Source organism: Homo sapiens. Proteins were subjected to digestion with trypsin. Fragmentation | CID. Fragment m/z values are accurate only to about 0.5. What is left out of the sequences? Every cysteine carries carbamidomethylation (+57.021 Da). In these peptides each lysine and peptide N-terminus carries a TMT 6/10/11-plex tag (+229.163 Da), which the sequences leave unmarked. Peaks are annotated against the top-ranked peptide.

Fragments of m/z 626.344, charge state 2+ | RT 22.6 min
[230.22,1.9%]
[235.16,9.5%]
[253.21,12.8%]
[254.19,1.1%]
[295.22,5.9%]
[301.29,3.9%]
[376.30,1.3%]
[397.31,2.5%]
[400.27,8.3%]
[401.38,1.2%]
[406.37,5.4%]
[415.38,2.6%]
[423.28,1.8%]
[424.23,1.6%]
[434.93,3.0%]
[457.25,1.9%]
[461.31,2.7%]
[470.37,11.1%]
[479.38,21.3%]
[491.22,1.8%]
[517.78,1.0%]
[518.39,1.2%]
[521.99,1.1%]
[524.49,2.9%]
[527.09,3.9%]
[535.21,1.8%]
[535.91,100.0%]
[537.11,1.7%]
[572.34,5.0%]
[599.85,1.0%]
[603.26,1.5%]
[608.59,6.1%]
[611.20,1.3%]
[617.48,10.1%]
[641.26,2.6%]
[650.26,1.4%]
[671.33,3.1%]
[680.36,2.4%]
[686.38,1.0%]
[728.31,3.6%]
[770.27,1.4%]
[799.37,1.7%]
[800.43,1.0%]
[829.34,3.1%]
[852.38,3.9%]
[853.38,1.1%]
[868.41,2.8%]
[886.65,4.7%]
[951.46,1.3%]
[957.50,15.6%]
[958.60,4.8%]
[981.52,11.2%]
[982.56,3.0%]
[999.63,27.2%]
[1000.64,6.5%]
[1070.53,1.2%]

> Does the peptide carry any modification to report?
Nope.

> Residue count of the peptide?
The peptide is 10 residues long.

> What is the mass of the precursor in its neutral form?
1250.673 Da, obtained as 2 × (m/z − 1.00728).

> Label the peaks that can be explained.
295.22 = y2; 301.29 = b1; 400.27 = b2; 401.38 = b2 isotope; 524.49 = y4; 617.48 = p-H2O(2+); 641.26 = b5; 680.36 = y6-H2O; 728.31 = b6; 829.34 = b7; 852.38 = y8; 853.38 = y8 isotope; 957.50 = b8; 958.60 = b8 isotope

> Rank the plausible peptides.
AVGPSSTQLY (secure)